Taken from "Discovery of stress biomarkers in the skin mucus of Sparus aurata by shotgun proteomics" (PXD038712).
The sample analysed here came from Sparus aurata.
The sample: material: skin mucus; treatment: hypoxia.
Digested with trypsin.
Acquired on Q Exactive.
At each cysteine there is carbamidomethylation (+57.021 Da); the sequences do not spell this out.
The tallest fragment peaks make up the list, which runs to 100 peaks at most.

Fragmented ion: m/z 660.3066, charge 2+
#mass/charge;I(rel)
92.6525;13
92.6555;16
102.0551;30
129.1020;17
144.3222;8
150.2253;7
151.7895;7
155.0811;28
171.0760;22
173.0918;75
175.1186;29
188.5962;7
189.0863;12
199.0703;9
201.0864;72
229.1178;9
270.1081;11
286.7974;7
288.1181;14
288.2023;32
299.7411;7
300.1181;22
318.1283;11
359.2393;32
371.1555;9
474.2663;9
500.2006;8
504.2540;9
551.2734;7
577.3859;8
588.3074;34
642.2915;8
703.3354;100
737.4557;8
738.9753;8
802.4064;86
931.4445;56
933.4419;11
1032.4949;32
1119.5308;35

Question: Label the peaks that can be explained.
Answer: y1 +R at 175.12 | y3 +LA at 359.24 | y4 +D at 474.27 | y5 +N at 588.31 | y6 +D at 703.34 | y7 +V at 802.41 | y8 +E at 931.44 | y9 +T at 1032.49 | y10 +S at 1119.53 | b2 +AE at 201.09 | b3 +S at 288.12 | b3-H2O at 270.11 | b4-H2O at 371.16 | b5-H2O at 500.20 | a2 at 173.09 | internal ST-H2O at 171.08 | internal ST at 189.09 | internal EV at 229.12 | internal EST-H2O at 300.12 | internal EST at 318.13 | immonium E at 102.06

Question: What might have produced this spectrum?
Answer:
1. AESTEVDNDLAR | 0.99

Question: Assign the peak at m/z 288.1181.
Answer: The signal at m/z 288.1181 is annotated b3: the first 3 residues (AES), charge 1+.